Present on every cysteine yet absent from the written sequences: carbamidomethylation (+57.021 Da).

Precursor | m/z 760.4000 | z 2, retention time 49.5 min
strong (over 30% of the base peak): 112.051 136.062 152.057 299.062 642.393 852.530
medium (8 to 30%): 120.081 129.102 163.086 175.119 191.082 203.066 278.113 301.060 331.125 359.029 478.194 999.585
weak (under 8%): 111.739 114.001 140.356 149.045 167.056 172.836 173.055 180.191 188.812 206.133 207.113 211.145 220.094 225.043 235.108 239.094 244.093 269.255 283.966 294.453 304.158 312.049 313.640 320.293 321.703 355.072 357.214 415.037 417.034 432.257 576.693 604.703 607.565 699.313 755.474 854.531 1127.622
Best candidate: (carb)-FSDQFPLPLKER
Probability correct: 99%
Formula: C70H106N18O20 | Mass error: +1.6 ppm | Share of listed intensity explained: 48% | Backbone bonds with an ion: 9 of 11 | Species: Homo sapiens | Neutral mass: 1518.785 Da
Interpreted peaks: y1 175.119, y2 304.158, y3 432.257, y5 642.393, y6 755.474, y7 852.530, y8 999.585, b1 191.082, b2 278.113, a1 163.086, internal SD 203.066, internal PL 211.145, internal DQ 244.093, internal SDQ 331.125, internal SDQF 478.194, imm(F) 120.081

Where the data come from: Organism(s): Homo sapiens. Sample details: material: lung tissue; clinical group: lung squamous cell carcinoma tumor; method: label-free LC-MS/MS, Q Exactive, basic reversed-phase fractionation; fraction: bRPLC fraction 05. Cleaved with trypsin. For these spectra the fragmentation method was HCD.